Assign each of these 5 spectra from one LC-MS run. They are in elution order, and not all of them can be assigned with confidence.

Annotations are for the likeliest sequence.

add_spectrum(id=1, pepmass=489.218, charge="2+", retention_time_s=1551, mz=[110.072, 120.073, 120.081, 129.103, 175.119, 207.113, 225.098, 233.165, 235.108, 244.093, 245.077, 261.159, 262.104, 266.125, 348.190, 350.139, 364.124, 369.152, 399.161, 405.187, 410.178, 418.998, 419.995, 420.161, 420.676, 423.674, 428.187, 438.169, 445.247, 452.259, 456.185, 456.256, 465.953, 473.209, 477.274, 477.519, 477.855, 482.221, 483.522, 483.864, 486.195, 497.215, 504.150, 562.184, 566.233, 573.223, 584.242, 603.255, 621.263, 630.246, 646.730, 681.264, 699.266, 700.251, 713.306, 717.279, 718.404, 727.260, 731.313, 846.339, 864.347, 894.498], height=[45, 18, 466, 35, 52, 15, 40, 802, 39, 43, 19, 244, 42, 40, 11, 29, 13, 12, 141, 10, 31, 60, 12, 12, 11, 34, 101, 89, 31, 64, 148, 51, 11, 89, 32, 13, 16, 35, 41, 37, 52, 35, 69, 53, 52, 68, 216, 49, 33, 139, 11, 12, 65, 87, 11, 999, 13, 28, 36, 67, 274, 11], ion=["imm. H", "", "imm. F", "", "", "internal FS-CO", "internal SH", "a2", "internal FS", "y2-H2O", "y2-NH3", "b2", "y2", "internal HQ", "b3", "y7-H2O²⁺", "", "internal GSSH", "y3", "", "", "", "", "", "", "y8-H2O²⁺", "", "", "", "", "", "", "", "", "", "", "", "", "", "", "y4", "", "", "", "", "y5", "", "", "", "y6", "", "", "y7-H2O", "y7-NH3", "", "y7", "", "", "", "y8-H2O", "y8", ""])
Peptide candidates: {"IFSGSSHQD": 0.50, "LFSGSSHQD": 0.50}
Neutral mass: 976.421 Da

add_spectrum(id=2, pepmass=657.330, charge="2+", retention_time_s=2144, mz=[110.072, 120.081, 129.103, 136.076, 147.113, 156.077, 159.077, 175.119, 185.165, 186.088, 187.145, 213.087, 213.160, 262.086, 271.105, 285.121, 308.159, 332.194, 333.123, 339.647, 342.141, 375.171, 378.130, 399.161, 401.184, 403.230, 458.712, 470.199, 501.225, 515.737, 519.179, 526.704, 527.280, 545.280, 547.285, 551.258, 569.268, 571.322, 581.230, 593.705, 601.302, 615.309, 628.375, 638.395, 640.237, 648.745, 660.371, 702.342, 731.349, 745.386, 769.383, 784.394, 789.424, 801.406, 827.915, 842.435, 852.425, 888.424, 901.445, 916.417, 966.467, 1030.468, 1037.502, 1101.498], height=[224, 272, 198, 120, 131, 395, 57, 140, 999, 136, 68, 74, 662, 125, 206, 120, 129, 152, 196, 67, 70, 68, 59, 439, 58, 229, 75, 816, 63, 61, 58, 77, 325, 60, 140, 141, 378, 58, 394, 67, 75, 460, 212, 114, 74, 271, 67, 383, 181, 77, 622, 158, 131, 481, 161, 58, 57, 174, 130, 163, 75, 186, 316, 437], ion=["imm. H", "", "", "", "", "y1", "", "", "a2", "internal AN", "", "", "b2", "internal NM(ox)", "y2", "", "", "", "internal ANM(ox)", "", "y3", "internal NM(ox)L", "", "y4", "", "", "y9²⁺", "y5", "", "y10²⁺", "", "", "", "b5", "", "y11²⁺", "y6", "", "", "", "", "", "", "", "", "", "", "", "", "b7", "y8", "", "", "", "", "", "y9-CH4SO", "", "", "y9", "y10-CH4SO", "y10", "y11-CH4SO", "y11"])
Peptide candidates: {"LVANM(ox)LSVAGADH": 0.98}
Monoisotopic mass: 1312.6445 Da | Neutral mass: 1312.645 Da

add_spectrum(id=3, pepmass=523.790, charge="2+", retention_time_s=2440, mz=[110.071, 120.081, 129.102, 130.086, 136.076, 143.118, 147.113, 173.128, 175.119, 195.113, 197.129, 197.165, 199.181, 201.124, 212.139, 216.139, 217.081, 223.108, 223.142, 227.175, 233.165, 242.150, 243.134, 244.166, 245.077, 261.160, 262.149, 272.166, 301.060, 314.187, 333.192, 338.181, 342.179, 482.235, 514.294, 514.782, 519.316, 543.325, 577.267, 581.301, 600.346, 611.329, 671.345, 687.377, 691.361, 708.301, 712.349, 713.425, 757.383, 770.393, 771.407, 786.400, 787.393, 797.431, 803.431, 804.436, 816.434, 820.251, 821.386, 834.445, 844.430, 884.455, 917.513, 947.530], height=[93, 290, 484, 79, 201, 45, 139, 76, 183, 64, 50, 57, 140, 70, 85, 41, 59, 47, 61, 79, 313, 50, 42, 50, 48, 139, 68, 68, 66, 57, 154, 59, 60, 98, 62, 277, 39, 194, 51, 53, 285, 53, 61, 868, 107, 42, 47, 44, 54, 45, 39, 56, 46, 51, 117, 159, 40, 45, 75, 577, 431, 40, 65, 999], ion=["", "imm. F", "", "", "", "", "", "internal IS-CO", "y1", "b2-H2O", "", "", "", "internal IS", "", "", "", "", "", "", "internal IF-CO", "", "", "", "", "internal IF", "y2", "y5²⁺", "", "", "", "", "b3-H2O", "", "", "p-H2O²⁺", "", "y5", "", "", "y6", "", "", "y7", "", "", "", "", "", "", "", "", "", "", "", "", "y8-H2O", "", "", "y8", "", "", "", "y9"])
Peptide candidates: {"(ac)-GIFSGPAISR": 0.90}
Monoisotopic mass: 1045.5556 Da | Neutral mass: 1045.565 Da

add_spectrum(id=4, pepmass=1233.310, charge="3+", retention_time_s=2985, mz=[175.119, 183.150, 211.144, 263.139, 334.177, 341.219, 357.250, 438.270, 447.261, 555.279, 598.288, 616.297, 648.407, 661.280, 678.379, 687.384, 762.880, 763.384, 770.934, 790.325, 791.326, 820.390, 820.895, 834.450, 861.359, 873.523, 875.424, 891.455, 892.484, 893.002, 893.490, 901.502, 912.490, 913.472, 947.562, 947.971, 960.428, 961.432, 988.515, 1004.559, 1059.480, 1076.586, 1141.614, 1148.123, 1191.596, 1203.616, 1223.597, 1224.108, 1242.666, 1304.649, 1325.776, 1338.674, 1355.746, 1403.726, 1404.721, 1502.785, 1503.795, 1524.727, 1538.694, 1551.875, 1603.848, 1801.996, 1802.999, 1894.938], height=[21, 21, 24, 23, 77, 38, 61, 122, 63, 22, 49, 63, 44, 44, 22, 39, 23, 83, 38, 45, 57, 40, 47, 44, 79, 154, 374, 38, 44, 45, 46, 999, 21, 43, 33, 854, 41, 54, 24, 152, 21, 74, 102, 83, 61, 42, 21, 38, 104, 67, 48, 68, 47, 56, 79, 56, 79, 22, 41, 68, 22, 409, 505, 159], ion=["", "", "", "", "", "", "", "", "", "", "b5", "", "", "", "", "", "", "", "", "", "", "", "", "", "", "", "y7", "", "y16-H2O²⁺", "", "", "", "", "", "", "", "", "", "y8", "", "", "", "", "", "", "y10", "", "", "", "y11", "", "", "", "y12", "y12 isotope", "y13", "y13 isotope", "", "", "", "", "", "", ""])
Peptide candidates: {"(ac)-THGIFSGPAISRINNAAFEAVVVTNTIPQEDKMK": 0.60, "something else": 0.40}
Neutral mass: 3696.908 Da

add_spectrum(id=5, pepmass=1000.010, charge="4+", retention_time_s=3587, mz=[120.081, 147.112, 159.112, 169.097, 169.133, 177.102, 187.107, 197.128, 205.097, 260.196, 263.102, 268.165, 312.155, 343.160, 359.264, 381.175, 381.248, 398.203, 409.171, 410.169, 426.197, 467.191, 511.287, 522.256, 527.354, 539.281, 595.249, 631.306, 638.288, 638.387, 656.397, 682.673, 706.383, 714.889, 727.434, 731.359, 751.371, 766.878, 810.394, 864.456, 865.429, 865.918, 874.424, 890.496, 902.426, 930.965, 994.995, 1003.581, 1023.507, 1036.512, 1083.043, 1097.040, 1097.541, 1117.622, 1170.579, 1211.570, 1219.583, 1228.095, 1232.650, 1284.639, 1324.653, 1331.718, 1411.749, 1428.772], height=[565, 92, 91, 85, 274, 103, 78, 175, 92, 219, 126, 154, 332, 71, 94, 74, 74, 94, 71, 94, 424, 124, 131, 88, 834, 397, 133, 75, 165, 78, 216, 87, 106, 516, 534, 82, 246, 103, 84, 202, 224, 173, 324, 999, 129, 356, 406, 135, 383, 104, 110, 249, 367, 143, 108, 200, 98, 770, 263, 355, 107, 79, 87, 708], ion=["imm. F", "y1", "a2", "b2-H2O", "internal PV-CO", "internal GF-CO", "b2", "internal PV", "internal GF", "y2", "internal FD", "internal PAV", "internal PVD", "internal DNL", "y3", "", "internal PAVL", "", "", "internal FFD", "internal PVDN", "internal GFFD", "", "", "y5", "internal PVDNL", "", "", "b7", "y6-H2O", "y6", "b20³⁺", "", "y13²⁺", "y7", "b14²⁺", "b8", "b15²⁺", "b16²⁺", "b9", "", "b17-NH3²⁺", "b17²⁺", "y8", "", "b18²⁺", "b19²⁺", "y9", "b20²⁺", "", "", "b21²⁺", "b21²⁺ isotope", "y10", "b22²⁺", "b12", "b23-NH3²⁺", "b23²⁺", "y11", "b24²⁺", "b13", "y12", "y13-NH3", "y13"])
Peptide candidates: {"SVAGADHIITMDLHASQIQGFFDIPVDNLYAEPAVLK picked at isotope +1": 0.90}
Monoisotopic mass: 3995.0139 Da | Neutral mass: 3996.011 Da (M+1 peak)

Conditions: Source organism: Homo sapiens. Which fragmentation method? HCD.